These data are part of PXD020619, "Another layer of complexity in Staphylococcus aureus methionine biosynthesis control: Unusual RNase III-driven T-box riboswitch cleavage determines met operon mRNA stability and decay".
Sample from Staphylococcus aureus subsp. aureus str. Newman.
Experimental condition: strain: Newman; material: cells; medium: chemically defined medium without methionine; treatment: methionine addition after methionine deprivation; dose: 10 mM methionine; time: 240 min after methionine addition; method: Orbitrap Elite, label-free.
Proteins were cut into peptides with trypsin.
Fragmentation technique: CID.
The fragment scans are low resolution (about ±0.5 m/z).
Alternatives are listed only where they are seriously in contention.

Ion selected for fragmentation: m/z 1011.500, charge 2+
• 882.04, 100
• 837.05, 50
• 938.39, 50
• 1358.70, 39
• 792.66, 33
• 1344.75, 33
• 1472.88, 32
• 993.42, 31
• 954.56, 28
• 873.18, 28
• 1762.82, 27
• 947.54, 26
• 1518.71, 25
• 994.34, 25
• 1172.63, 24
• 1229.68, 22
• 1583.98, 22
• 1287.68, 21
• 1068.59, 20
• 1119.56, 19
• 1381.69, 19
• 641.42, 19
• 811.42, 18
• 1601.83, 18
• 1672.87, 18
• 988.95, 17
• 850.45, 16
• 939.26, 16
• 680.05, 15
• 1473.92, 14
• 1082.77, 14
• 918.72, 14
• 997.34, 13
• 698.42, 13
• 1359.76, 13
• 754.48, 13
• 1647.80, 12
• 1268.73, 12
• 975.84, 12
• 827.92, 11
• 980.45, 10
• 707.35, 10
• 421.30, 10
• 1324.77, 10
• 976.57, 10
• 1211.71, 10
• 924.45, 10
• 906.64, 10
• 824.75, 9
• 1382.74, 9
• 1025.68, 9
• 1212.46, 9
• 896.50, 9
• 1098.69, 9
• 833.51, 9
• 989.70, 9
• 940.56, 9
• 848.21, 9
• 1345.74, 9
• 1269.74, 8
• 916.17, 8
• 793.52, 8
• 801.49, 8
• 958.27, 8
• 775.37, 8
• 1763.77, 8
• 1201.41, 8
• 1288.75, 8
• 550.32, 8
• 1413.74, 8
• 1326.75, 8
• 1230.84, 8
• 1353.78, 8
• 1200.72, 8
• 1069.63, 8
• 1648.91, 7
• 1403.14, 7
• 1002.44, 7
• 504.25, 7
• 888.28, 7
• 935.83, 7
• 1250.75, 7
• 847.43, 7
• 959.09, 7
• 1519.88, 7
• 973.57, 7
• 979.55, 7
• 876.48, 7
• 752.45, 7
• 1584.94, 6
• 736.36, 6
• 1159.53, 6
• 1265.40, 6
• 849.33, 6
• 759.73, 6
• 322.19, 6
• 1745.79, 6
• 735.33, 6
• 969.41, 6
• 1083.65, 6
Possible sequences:
1. WYAEK[+57.0215]DFASLLHEDLK, likely
2. WYAEKD[+57.0215]FASLLHEDLK, unlikely
These differ only in where the modification sits.
Fragment ions for the first candidate: 504.25 y4, 641.42 y5, 754.48 y6, 954.56 y8, 1025.68 y9, 1172.63 y10, 1287.68 y11, 1472.88 y12, 1601.83 y13, 801.49 y13++, 1672.87 y14, 837.05 y14++, 918.72 y15++, 421.30 b3, 550.32 b4, 735.33 b5, 997.34 b7, 1068.59 b8, 1268.73 b10, 1381.69 b11, 1518.71 b12, 1647.80 b13, 1762.82 b14, 882.04 b14++, 938.39 b15++, 736.36 y6-H2O, 792.66 y13-H2O++, 979.55 b7-H2O, 980.45 b7-NH3, 1250.75 b10-H2O, 1745.79 b14-NH3, 322.19 a2, 707.35 a5, 969.41 a7, 1353.78 a11, 850.45 b6 or y7-NH3, 1002.44 prec-H2O++, 1069.63 b8 isotope, 1269.74 b10 isotope, 1288.75 y11 isotope, 1382.74 b11 isotope, 1473.92 y12 isotope, 1519.88 b12 isotope, 1648.91 b13 isotope, 1763.77 b14 isotope